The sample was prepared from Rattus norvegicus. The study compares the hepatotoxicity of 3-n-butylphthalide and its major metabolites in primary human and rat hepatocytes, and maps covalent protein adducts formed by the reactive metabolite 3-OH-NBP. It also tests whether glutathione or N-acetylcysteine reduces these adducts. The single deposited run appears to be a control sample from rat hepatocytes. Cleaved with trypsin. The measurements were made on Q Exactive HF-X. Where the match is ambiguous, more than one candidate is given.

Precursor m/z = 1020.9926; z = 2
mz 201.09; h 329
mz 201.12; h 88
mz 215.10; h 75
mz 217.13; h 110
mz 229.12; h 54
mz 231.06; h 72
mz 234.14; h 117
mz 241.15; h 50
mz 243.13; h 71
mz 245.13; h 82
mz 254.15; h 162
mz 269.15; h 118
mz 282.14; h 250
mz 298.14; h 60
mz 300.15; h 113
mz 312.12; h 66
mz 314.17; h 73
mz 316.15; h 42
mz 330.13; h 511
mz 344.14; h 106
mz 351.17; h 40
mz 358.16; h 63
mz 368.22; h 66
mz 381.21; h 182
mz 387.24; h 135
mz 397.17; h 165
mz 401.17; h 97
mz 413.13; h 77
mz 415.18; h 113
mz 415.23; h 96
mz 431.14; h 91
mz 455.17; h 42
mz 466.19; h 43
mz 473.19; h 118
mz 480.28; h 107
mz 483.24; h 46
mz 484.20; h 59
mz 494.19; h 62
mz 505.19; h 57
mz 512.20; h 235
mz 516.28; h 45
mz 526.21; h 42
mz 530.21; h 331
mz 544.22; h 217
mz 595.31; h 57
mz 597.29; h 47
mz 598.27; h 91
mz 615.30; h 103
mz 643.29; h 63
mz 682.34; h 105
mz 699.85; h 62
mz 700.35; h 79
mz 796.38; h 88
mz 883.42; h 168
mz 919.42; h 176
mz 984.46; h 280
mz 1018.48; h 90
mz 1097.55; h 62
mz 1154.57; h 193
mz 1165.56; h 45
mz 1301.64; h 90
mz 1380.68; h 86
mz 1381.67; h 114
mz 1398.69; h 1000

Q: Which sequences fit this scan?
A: EAVDDIPFGITSNSDVFSK
Estimated confidence: firm, 99%

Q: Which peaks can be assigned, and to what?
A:
201.09 → b2
229.12 → internal DI
231.06 → internal DD
245.13 → internal PF
282.14 → b3-H2O
300.15 → b3
330.13 → internal VDD
381.21 → y3
397.17 → b4-H2O
401.17 → internal AVDD
415.18 → b4
480.28 → y4
512.20 → b5-H2O
516.28 → internal PFGIT
530.21 → b5
595.31 → y5
615.30 → a6
643.29 → b6
682.34 → y6
699.85 → y13 2+
700.35 → y13 2+ isotope
796.38 → y7
883.42 → y8
984.46 → y9
1097.55 → y10
1154.57 → y11
1301.64 → y12
1380.68 → y13-H2O
1381.67 → y13-NH3
1398.69 → y13

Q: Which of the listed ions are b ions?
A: b2, b3, b4, b5 and b6.

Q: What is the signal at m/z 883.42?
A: The ion y8 accounts for m/z 883.42: the last 8 residues (SNSDVFSK), charge 1+.